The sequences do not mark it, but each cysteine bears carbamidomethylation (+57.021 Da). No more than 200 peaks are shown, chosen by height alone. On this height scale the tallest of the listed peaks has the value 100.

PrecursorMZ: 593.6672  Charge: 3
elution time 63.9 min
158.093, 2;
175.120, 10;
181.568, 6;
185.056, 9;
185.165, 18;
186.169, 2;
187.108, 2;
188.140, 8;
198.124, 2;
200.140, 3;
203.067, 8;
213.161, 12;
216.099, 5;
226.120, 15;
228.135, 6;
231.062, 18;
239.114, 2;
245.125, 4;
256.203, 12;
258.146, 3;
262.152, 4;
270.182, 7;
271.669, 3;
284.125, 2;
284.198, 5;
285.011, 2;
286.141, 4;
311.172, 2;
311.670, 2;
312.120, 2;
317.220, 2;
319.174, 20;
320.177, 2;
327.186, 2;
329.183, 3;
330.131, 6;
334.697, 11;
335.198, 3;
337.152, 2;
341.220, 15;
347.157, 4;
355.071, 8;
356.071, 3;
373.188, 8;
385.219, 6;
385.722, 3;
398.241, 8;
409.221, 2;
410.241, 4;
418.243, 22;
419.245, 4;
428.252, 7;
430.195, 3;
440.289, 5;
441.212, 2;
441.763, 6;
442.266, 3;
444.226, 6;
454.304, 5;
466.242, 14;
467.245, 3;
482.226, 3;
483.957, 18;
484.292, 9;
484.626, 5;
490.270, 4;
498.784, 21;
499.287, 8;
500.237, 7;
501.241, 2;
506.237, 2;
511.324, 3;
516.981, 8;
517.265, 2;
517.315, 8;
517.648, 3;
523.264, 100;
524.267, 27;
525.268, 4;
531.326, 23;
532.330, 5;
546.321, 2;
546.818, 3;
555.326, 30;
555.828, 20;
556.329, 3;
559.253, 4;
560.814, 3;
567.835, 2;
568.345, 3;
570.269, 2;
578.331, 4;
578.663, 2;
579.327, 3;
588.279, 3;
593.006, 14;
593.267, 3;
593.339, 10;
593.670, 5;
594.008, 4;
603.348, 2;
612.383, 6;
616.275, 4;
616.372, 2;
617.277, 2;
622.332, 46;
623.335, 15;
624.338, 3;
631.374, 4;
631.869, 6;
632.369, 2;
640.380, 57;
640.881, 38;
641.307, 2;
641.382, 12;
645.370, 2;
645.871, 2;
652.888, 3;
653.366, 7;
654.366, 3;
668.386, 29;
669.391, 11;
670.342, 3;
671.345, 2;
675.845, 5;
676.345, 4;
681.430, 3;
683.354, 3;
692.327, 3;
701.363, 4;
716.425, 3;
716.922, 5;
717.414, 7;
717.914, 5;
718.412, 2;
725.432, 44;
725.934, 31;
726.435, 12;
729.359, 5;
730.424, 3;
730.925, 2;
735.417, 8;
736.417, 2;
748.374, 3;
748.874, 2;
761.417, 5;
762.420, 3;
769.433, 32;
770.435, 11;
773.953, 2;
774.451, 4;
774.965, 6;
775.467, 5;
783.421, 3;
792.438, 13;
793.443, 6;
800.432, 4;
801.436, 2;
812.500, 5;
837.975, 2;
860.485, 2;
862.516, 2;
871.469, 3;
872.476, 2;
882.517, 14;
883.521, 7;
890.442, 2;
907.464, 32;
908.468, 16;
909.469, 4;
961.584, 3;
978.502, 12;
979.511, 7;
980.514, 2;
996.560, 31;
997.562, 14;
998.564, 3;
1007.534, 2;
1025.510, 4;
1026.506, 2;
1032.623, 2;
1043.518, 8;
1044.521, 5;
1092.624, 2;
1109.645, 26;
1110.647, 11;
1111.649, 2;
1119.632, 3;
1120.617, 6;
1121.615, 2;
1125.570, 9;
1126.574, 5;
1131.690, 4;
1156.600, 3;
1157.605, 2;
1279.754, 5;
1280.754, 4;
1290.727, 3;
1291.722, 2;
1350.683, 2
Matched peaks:
ion	m/z
y1	175.120
y2	262.152
y3	319.174
y4	418.243
y5	531.326
y6	668.386
y6^2	334.697
y7	769.433
y7^2	385.219
y8	882.517
y8^2	441.763
y9	996.560
y9^2	498.784
y10	1109.645
y10^2	555.326
y11	1279.754
y11^2	640.380
y12^2	725.432
y12^3	483.957
y13^2	774.965
y13^3	516.981
b2	231.062
b3	330.131
b4	500.237
b5	670.342
b6	783.421
y1-NH3	158.093
y2-NH3	245.125
y9-NH3^2	490.270
y10-NH3	1092.624
y10-H2O^2	546.321
y10-NH3^2	546.818
y11-H2O^2	631.374
y11-NH3^2	631.869
y12-H2O^2	716.425
y12-NH3^2	716.922
b3-H2O	312.120
b4-H2O	482.226
a2	203.067
int(LV-CO)	185.165
int(LN-CO)	200.140
int(LV)	213.161
int(LN)	228.135
int(TH)	239.114
int(K[+42.0106]L-CO)	256.203
int(VK[+42.0106])	270.182
int(K[+42.0106]L)	284.198
int(NLT-H2O)	311.172
int(NLT)	329.183
int(K[+42.0106]K[+42.0106])	341.220
int(K[+42.0106]LN)	398.241
int(VK[+42.0106]K[+42.0106])	440.289
int(LNLT)	442.266
int(K[+42.0106]K[+42.0106]L)	454.304
int(NLTH)	466.242
int(K[+42.0106]LNL)	511.324
int(K[+42.0106]K[+42.0106]LN)	568.345
int(LV-CO) iso1	186.169
y3 iso1	320.177
y6^2 iso1	335.198
y7^2 iso1	385.722
y4 iso1	419.245
int(NLTH) iso1	467.245
y12^3 iso1	484.292
y12^3 iso2	484.626
y9^2 iso1	499.287
b4 iso1	501.241
y13^3 iso1	517.315
y13^3 iso2	517.648
y5 iso1	532.330
y10^2 iso1	555.828
y10^2 iso2	556.329
y11-NH3^2 iso1	632.369
y11^2 iso1	640.881
y11^2 iso2	641.382
y6 iso1	669.391
b5 iso1	671.345
y12^2 iso1	725.934
y12^2 iso2	726.435
y7 iso1	770.435
y13^2 iso1	775.467
y8 iso1	883.521
y9 iso1	997.562
y9 iso2	998.564
y10 iso1	1110.647
y10 iso2	1111.649
y11 iso1	1280.754
Proposed peptide: DDVK[+42.0106]K[+42.0106]LNLTHLVGSR (confidence 0.90)
Modified residues: acetylation on K4 and acetylation on K5; Formula: C77H131N23O25; Monoisotopic mass: 1777.9686 Da; Error: +6.2 ppm; Bonds covered: 13 of 14; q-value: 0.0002; Source protein: Ribosome biogenesis protein ENP2 (ENP2, P48234); Position in protein: 381-395; Organism: Saccharomyces cerevisiae; Residues the ladder does not order: none

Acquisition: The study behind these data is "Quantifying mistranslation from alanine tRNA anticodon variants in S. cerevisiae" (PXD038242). organism=Saccharomyces cerevisiae. Conditions of this sample: material: cells; medium: medium lacking leucine and uracil. The enzyme used for digestion was trypsin. Setup: Orbitrap Eclipse, HCD.